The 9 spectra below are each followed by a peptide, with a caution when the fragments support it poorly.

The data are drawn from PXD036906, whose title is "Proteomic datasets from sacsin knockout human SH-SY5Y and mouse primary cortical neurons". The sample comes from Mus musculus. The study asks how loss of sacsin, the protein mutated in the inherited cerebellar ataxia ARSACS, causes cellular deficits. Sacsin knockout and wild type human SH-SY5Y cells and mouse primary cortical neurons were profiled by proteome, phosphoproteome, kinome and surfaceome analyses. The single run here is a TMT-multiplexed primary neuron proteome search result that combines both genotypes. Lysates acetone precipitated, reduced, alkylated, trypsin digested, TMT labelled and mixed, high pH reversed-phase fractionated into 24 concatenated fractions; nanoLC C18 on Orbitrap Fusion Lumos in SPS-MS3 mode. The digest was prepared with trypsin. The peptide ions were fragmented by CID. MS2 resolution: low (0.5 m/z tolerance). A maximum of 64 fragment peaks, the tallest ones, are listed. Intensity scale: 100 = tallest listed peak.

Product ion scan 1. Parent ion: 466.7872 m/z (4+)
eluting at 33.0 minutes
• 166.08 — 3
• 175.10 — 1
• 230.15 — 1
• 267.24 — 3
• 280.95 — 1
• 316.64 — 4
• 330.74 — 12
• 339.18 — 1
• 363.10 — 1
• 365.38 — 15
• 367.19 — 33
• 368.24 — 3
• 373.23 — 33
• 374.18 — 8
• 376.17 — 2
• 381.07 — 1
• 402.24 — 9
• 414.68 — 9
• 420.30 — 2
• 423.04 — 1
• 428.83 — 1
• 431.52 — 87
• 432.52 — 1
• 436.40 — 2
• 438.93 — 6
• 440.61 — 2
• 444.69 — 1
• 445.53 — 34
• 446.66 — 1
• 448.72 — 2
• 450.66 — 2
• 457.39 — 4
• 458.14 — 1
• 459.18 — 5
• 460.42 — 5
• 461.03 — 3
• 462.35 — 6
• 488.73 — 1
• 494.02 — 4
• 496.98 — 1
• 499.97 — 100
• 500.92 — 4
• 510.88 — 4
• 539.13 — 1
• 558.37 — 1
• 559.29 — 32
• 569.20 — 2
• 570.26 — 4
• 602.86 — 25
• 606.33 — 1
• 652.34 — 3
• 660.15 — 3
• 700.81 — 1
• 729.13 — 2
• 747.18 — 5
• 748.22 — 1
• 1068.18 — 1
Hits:
  (+229.16)-HPPVSPGK(+229.16)TEK(+229.16) | 0.99
Chemical formula: C76[13C]12H145N18[15N]3O22; Protein's organism: Mus musculus
Annotation: 510.88: y5++, 559.29: y6++, 373.23: y6+++, 602.86: y7++, 402.24: y7+++, 652.34: y8++, 499.97: y10+++, 367.19: b1+, 330.74: b4++, 365.38: b5-H2O++, 368.24: b1+ isotope

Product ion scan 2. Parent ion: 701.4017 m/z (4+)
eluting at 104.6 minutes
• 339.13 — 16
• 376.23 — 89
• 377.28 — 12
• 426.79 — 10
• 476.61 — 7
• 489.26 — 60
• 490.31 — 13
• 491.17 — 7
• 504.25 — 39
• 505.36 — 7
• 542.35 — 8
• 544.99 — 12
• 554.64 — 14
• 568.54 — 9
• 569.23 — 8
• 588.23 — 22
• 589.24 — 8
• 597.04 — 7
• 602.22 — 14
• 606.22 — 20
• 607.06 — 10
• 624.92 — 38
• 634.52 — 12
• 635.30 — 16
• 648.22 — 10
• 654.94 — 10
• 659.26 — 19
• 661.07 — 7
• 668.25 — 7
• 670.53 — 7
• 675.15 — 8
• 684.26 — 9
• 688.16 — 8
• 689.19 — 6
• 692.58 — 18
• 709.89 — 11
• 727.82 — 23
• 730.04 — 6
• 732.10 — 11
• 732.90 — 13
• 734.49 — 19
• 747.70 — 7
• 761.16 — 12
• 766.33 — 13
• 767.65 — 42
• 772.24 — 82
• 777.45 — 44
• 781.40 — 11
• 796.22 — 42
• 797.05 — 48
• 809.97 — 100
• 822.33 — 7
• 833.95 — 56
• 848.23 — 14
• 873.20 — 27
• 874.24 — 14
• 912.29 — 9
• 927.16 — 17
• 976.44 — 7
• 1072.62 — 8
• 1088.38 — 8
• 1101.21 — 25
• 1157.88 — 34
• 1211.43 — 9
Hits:
  (+229.16)-NMLPSTPLQPPVPNLLEDIQK(+229.16) | 0.90
Chemical formula: C121[13C]8H214N28[15N]2O36S; Protein's organism: Mus musculus
Annotation: 376.23: y1+, 504.25: y2+, 747.70: y11++, 796.22: y12++, 588.23: b3+, 772.24: b5+, 1211.43: b9+, 654.94: b10++, 668.25: b4-NH3+, 377.28: y1+ isotope, 505.36: y2+ isotope, 589.24: b3+ isotope

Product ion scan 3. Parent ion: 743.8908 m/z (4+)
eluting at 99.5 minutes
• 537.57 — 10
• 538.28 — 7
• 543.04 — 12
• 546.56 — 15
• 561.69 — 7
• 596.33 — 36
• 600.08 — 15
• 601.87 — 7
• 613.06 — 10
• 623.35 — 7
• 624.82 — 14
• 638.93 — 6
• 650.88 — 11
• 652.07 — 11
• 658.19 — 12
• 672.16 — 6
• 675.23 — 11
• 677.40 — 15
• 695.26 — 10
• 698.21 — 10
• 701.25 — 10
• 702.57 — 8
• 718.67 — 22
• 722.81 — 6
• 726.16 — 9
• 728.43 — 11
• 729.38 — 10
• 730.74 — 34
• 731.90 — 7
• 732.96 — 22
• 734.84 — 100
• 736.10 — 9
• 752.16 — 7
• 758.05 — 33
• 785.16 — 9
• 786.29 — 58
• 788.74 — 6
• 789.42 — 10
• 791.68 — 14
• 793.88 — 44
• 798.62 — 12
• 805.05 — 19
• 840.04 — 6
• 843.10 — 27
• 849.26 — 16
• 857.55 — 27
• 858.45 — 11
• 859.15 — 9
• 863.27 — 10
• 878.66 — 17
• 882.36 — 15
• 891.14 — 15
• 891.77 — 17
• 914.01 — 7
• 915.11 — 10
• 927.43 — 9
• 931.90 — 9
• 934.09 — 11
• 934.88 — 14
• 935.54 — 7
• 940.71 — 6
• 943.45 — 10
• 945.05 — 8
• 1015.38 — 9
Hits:
  (+229.16)-SIELDGTFVGTEVPGELGALGTGPAEAR | 0.90
Chemical formula: C127[13C]4H211N32[15N]O45
Annotation: 543.04: y5+, 600.08: y6+, 701.25: y7+, 758.05: y8+, 698.21: y15++, 940.71: y20++, 672.16: b4+, 596.33: b9++

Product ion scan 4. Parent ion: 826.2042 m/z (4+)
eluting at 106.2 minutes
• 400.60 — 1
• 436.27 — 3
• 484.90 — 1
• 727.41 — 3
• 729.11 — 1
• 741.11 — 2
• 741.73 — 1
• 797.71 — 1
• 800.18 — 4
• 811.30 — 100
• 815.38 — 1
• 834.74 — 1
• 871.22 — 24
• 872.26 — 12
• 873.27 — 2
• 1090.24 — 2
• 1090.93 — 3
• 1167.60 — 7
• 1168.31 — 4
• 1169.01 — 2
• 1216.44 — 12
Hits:
  (+229.16)-LSLWAAPPGPPLSGGLSPDSK(+229.16)PGGAPSSSR | 0.60
Annotation: 1090.93: y21++, 1167.60: y23++, 1216.44: y24++, 811.30: y24+++, 800.18: b5+, 871.22: b6+

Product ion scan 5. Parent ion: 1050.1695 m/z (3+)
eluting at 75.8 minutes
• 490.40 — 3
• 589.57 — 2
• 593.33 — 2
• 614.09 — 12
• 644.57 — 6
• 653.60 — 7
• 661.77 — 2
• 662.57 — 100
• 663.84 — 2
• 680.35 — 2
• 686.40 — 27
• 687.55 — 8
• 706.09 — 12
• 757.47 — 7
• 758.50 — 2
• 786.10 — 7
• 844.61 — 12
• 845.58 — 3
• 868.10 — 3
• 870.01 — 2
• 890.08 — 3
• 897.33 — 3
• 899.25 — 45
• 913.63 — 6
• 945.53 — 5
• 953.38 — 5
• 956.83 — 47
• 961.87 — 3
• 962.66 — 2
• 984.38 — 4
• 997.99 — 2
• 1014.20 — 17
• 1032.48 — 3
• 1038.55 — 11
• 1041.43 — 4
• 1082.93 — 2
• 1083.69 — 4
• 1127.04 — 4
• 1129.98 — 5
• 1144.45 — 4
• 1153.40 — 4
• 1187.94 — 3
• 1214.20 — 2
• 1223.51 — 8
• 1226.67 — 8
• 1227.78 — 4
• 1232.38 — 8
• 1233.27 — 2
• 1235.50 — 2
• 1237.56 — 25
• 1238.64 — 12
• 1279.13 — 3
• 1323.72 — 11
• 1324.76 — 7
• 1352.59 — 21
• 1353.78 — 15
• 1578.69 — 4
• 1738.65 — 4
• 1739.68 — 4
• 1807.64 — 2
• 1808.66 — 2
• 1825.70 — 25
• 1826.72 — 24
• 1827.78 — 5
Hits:
  (+229.16)-EAYSGC(+57.02)SGPVDPEC(+57.02)SPPPSTSAPVNK(+229.16) | 0.99
Chemical formula: C128[13C]8H212N32[15N]2O47S2; Protein's organism: Mus musculus
Annotation: 490.40: y2+, 686.40: y4+, 757.47: y5+, 844.61: y6+, 945.53: y7+, 1032.48: y8+, 1226.67: y10+, 614.09: y10++, 1323.72: y11+, 662.57: y11++, 706.09: y12++, 786.10: y13++, 899.25: y15++, 956.83: y16++, 1082.93: y19++, 1127.04: y20++, 593.33: b3+, 680.35: b4+, 897.33: b6+, 984.38: b7+, 1041.43: b8+, 1237.56: b10+, 1352.59: b11+, 1578.69: b13+, 1738.65: b14+, 1825.70: b15+, 961.87: b16++, 1232.38: b22++, 890.08: y15-H2O++, 1223.51: b22-H2O++ or b22-NH3++, 687.55: y4+ isotope, 758.50: y5+ isotope, 845.58: y6+ isotope, 1227.78: y10+ isotope, 1238.64: b10+ isotope, 1324.76: y11+ isotope, 1353.78: b11+ isotope, 1739.68: b14+ isotope, 1826.72: b15+ isotope

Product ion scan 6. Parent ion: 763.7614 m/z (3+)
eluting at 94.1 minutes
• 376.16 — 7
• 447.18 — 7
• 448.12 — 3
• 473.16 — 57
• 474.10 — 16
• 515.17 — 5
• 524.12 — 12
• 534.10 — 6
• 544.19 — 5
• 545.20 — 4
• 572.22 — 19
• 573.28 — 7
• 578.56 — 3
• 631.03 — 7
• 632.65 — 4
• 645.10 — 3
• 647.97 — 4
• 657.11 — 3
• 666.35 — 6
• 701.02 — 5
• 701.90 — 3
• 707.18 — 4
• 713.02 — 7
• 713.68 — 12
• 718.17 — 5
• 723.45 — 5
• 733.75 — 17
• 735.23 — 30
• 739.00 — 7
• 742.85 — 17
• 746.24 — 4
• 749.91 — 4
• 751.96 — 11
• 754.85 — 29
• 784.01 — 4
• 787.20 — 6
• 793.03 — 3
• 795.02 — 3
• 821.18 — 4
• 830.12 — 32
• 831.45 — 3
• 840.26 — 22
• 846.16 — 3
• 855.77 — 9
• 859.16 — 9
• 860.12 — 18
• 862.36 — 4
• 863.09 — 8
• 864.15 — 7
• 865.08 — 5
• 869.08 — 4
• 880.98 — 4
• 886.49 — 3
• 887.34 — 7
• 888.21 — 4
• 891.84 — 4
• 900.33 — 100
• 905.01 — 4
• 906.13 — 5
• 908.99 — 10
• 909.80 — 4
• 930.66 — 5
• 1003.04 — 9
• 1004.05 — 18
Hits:
  (+229.16)-VEQALSEVASSLQSSAPK(+229.16) | 0.90
Chemical formula: C93[13C]8H171N23[15N]2O34; Protein's organism: Mus musculus
Annotation: 376.16: y1+, 473.16: y2+, 524.12: y8++, 830.12: b14++, 908.99: b16++, 713.68: b12-H2O++, 900.33: b16-H2O++, 474.10: y2+ isotope

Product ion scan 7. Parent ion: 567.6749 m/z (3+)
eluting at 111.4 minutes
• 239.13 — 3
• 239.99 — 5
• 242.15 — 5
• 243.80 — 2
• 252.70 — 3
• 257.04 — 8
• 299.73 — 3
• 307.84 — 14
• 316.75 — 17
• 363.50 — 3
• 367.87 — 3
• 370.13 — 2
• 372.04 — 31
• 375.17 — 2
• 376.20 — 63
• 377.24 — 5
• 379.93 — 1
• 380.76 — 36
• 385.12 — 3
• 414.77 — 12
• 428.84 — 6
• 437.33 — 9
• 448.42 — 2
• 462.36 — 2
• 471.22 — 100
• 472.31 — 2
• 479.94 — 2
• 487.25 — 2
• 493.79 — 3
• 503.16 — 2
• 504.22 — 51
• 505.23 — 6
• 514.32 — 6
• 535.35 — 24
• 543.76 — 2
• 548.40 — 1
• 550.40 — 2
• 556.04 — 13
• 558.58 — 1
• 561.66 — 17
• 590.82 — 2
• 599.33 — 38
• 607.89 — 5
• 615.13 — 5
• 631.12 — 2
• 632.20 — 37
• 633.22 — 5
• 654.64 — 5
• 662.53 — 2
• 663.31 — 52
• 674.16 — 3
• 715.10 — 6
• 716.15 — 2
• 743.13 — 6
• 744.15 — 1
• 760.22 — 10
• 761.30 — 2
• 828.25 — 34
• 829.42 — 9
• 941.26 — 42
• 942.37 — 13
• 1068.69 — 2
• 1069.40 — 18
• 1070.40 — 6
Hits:
  (+229.16)-AIWDLLQQQK(+229.16) | 0.99
Chemical formula: C73[13C]8H131N17[15N]2O20
Annotation: 376.20: y1+, 504.22: y2+, 252.70: y2++, 632.20: y3+, 316.75: y3++, 760.22: y4+, 380.76: y4++, 437.33: y5++, 493.79: y6++, 715.10: b4+, 828.25: b5+, 414.77: b5++, 941.26: b6+, 471.22: b6++, 1069.40: b7+, 535.35: b7++, 599.33: b8++, 663.31: b9++, 615.13: y3-NH3+, 743.13: y4-NH3+, 561.66: parent-H2O+++, 377.24: y1+ isotope, 505.23: y2+ isotope, 633.22: y3+ isotope, 716.15: b4+ isotope, 744.15: y4-NH3+ isotope, 761.30: y4+ isotope, 829.42: b5+ isotope, 942.37: b6+ isotope, 1070.40: b7+ isotope

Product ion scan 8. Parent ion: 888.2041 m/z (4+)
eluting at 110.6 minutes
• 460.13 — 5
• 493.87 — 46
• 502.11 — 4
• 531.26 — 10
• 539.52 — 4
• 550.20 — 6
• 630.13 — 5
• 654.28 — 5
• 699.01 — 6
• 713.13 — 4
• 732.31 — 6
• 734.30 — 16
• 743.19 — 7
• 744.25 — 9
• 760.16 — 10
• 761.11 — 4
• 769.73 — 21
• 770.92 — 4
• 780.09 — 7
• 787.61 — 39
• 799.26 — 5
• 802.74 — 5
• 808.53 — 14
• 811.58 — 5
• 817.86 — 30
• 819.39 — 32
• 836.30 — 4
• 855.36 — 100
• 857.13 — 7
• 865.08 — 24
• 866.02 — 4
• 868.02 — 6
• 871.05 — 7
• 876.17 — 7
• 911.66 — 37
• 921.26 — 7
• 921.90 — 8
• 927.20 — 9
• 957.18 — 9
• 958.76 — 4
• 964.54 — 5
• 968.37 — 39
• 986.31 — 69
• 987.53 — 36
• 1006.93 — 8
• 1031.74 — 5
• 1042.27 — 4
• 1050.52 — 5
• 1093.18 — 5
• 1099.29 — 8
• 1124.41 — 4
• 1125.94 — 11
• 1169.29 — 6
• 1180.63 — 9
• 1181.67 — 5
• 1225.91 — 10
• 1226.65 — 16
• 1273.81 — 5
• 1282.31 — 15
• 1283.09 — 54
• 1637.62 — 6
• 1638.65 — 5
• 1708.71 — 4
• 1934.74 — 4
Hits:
  (+229.16)-TSQDFSSLTEAAAVALIQDC(+57.02)LLPETQAGEVR | 0.90
Chemical formula: C149[13C]4H250N39[15N]O54S; Protein's organism: Mus musculus
Annotation: 460.13: y4+, 531.26: y5+, 760.16: y7+, 986.31: y9+, 493.87: y9++, 1099.29: y10+, 550.20: y10++, 744.25: y13++, 865.08: y15++, 921.90: y16++, 957.18: y17++, 1042.27: y19++, 734.30: b12++, 769.73: b13++, 1637.62: b14+, 819.39: b14++, 1708.71: b15+, 855.36: b15++, 911.66: b16++, 968.37: b17++, 1225.91: b21++, 1283.09: b22++, 743.19: y7-NH3+, 1273.81: b22-H2O++, 808.53: y14++ or b5+, 761.11: y7+ isotope

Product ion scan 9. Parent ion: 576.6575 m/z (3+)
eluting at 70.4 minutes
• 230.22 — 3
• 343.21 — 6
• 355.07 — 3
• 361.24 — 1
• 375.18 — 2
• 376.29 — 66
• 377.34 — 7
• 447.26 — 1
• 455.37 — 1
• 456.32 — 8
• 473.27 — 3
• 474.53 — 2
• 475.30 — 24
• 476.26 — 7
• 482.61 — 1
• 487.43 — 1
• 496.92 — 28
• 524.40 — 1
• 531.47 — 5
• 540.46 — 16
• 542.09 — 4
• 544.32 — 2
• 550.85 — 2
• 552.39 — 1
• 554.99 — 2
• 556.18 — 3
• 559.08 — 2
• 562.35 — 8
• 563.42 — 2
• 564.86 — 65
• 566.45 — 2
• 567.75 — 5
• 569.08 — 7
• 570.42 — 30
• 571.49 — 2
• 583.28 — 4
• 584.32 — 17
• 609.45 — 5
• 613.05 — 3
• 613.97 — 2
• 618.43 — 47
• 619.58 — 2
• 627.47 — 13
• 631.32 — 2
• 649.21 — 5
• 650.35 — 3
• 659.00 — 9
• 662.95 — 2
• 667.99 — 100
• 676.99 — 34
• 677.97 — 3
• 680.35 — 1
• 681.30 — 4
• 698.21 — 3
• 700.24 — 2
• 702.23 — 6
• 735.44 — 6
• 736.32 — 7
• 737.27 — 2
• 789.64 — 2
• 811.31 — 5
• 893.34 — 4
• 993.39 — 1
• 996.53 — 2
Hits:
  (+229.16)-GSIYAGDVSSSVK(+229.16) | 0.99
Chemical formula: C70[13C]8H128N16[15N]2O25; Protein's organism: Mus musculus
Annotation: 376.29: y1+, 475.30: y2+, 562.35: y3+, 736.32: y5+, 893.34: b7+, 496.92: b8++, 540.46: b9++, 627.47: b11++, 676.99: b12++, 618.43: b11-H2O++, 667.99: b12-H2O++, 377.34: y1+ isotope, 476.26: y2+ isotope, 563.42: y3+ isotope, 737.27: y5+ isotope